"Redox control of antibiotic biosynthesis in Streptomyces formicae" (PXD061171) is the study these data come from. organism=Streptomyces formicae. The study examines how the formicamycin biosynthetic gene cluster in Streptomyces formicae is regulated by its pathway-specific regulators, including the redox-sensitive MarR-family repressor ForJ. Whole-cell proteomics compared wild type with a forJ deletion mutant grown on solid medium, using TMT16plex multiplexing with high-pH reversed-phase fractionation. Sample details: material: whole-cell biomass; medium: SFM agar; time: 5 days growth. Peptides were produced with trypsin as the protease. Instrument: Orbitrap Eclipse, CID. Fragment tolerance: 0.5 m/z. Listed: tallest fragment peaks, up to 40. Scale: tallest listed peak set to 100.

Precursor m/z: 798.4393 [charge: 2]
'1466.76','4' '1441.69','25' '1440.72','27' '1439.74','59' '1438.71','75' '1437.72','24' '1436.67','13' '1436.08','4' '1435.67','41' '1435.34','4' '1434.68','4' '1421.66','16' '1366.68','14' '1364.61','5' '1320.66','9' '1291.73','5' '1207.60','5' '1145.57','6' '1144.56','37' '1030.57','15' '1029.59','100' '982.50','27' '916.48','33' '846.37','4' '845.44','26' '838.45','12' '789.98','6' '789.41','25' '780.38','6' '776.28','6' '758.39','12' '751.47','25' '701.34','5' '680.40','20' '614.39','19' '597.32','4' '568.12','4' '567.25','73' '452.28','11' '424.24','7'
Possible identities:
- (tmtpro)-FDLASGSPGALTR (confidence 99%)
Theoretical neutral mass: 1594.8640 Da; Error: +0.1 ppm; Cleavages seen: 10 of 12; Measured neutral mass: 1594.864 Da; Order taken from the database: P8-A10
Explained peaks: 424.24 (a1), 452.28 (b1), 567.25 (b2), 568.12 (b2 iso1), 597.32 (y6-NH3), 614.39 (y6), 680.40 (b3), 701.34 (y7), 751.47 (b4), 758.39 (y8), 789.41 (precursor-H2O++), 838.45 (b5), 845.44 (y9), 846.37 (y9 iso1), 916.48 (y10), 982.50 (b7), 1029.59 (y11), 1030.57 (y11 iso1), 1144.56 (y12), 1145.57 (y12 iso1), 1207.60 (b10), 1320.66 (b11), 1421.66 (b12)